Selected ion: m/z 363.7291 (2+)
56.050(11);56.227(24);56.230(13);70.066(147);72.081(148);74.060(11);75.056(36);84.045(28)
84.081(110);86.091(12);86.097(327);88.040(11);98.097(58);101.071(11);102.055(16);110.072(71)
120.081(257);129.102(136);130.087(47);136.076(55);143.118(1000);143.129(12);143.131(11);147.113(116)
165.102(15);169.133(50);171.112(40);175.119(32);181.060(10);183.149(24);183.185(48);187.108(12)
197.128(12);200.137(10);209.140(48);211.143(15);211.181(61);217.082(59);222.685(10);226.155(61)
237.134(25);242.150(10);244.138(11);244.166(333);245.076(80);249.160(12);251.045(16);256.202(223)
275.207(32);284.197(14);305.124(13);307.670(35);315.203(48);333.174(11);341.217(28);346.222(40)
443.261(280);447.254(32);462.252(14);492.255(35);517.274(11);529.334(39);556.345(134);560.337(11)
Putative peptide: [Carbamidomethyl]-ILGAAPK, probability 90%
Monoisotopic mass: 725.4436 Da
Precursor mass error: +0.1 ppm
Measured neutral mass: 725.444 Da
Order not fixed by the main ion series: none
Labelled peaks: 70.066 immonium P, 84.081 immonium K-NH3, 86.097 immonium L/I, 129.102 y1-H2O, 130.087 y1-NH3, 143.118 a1, 147.113 y1, 171.112 b1, 226.155 y2-H2O, 242.150 internal LGA, 244.166 y2, 256.202 a2, 284.197 b2, 315.203 y3, 341.217 b3, 443.261 y5, 556.345 y6

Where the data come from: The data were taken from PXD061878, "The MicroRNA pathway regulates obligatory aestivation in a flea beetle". organism=Psylliodes chrysocephalus. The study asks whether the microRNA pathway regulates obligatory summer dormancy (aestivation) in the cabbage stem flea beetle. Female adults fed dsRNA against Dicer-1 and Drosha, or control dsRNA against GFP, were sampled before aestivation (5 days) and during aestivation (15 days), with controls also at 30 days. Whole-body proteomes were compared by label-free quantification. The sample: material: whole body, adult females (pool of 4). Digestion: trypsin. The fragmentation method was HCD, and the measurements were made on Q Exactive.